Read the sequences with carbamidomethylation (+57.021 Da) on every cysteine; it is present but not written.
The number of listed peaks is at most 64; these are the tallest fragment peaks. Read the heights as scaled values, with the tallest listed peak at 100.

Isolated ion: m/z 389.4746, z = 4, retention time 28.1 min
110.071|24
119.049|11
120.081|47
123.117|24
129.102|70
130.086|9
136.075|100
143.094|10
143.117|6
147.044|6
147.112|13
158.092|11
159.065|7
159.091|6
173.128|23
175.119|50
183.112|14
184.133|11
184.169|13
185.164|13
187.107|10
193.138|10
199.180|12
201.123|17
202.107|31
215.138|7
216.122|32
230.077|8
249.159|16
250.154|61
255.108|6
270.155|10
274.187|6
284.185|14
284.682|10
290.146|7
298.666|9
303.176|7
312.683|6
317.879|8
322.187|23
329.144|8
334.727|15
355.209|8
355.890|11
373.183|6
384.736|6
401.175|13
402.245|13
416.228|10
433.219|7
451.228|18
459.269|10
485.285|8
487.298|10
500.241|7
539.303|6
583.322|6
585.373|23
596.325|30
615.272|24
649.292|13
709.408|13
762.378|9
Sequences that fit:
1. YLIKNDVIGHVQR, very high
Mods: none
Theoretical neutral mass: 1553.8678 Da
Share of listed intensity explained: 30%
Backbone bonds with an ion: 7 of 12
Precursor neutral mass: 1553.869 Da
Order taken from the database: Y1-I3, K4-V7
Peaks accounted for: 110.071 -> imm. H, 136.075 -> imm. Y, 158.092 -> y1-NH3, 175.119 -> y1, 249.159 -> a2, 270.155 -> y4(2+), 298.666 -> y5(2+), 303.176 -> y2, 329.144 -> internal NDV, 355.209 -> y6(2+), 402.245 -> y3, 539.303 -> y4, 583.322 -> y10(2+), 596.325 -> y5, 709.408 -> y6

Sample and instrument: Source species: Phaeodactylum tricornutum. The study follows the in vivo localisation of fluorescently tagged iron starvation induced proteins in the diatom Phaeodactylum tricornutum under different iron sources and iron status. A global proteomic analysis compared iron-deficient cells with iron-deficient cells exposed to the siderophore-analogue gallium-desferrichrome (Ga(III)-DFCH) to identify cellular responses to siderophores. The sample: material: cells. Protease used: trypsin. Measured on Q Exactive Plus.